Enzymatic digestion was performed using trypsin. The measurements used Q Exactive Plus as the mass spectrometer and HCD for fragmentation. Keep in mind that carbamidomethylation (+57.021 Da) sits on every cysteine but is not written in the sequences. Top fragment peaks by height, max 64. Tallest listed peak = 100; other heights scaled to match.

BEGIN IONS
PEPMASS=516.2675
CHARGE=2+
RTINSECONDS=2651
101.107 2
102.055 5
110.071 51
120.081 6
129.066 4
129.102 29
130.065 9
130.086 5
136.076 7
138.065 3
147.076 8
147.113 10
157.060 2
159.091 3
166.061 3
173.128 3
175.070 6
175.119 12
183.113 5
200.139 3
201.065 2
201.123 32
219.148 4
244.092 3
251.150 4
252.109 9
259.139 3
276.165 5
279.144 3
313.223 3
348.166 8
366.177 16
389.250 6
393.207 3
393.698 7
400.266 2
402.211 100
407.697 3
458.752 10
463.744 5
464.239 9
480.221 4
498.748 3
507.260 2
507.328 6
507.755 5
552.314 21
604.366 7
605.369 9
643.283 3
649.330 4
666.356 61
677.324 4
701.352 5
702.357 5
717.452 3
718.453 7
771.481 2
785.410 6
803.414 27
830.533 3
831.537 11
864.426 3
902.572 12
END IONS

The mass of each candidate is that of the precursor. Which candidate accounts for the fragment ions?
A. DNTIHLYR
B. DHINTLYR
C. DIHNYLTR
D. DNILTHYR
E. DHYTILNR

DIHNYLTR, choice C. b and y ion matches: 2 for A, 6 for B, 11 for C, 2 for D and 2 for E.

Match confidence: 99%
Explained peaks: y1 at 175.119, y2 at 276.165, y3 at 389.250, y4 at 552.314, y5 at 666.356, y6 at 803.414, y6^2 at 402.211, y7^2 at 458.752, b3 at 366.177, b4 at 480.221, b5 at 643.283, y2-17 at 259.139, y5-17 at 649.330, y6-18 at 785.410, y6-18^2 at 393.207, y6-17^2 at 393.698, b3-18 at 348.166, a2 at 201.123, p-18^2 at 507.260, p-17^2 at 507.755, int IH at 251.150, int HN at 252.109, imm H at 110.071, imm Y at 136.076